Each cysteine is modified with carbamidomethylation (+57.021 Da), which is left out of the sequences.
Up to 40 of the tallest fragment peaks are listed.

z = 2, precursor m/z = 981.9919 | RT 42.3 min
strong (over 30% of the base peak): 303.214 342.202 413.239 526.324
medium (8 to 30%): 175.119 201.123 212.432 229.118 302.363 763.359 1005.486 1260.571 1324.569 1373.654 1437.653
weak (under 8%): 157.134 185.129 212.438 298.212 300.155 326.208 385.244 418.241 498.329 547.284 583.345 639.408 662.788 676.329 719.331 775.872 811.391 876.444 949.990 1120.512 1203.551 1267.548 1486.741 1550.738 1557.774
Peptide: DIIAILGM(+15.99)DELSEEDKR (confidence 99%)
Monoisotopic mass: 1961.9616 Da; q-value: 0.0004; Source protein: ATP synthase subunit beta (atpD, Q5ZRA1); Location: 371-387; Order not fixed by the main ion series: D1-I2
Interpreted peaks: IA-CO internal at 157.13, y1 at 175.12, IA internal at 185.13, a2 at 201.12, b2 at 229.12, IIA internal at 298.21, y2 at 303.21, b3 at 342.20, a4 at 385.24, b4 at 413.24, y3 at 418.24, a5 at 498.33, b5 at 526.32, y4 at 547.28, b6 at 639.41, y11++ at 662.79, y5 at 676.33, y12++ at 719.33, y6 at 763.36, y13++ at 775.87, y14++ at 811.39, y7 at 876.44, parent-CH4SO++ at 949.99, y8 at 1005.49, y9 at 1120.51, y10-CH4SO at 1203.55, y11-CH4SO at 1260.57, y10 at 1267.55, y11 at 1324.57, y12-CH4SO at 1373.65, y12 at 1437.65, y13-CH4SO at 1486.74, y13 at 1550.74, y14-CH4SO at 1557.77

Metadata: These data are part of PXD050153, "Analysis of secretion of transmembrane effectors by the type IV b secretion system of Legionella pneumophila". This one is from Legionella pneumophila. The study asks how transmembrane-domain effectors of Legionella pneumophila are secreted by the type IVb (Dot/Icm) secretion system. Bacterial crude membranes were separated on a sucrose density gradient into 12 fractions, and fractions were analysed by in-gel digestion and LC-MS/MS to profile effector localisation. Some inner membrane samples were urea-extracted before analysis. The protein sample was treated with trypsin for digestion. Spectra from Q Exactive, fragmentation method HCD.